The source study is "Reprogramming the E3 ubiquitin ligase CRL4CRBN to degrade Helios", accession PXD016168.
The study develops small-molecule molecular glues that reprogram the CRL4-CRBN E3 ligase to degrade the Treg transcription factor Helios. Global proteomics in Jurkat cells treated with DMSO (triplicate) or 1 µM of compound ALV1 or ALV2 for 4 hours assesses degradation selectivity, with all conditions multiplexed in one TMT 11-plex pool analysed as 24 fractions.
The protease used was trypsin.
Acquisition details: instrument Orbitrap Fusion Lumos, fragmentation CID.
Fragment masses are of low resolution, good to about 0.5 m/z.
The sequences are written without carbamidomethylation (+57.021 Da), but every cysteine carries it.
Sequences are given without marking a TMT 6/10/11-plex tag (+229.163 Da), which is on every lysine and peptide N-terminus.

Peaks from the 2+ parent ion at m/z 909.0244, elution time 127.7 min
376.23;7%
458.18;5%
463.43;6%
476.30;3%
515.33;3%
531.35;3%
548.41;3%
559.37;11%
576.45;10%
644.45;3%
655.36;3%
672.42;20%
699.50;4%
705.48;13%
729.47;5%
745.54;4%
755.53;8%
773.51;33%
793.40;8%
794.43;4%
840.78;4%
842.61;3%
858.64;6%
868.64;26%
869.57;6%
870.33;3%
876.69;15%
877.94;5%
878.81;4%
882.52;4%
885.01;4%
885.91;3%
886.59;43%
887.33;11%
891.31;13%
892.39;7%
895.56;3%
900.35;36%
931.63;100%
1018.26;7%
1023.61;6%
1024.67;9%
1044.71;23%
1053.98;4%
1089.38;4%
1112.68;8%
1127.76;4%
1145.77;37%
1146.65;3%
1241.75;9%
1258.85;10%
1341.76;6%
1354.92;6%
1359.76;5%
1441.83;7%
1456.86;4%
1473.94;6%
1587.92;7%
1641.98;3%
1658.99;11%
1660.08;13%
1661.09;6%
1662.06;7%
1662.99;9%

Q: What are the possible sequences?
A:
1. NNTLTLPEELSK - near certain

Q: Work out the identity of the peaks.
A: 376.23: y1; 458.18: b2; 463.43: y2; 531.35: a3; 559.37: b3; 576.45: y3; 644.45: a4; 655.36: b4-NH3; 672.42: b4; 705.48: y4; 745.54: a5; 755.53: b5-H2O; 773.51: b5; 858.64: a6; 868.64: b6-H2O; 886.59: b6; 900.35: parent-H2O 2+; 931.63: y6; 1044.71: y7; 1112.68: b8; 1127.76: y8-H2O; 1145.77: y8; 1146.65: y8 13C; 1241.75: b9; 1258.85: y9; 1341.76: y10-H2O; 1354.92: b10; 1359.76: y10; 1441.83: b11; 1456.86: y11-NH3; 1473.94: y11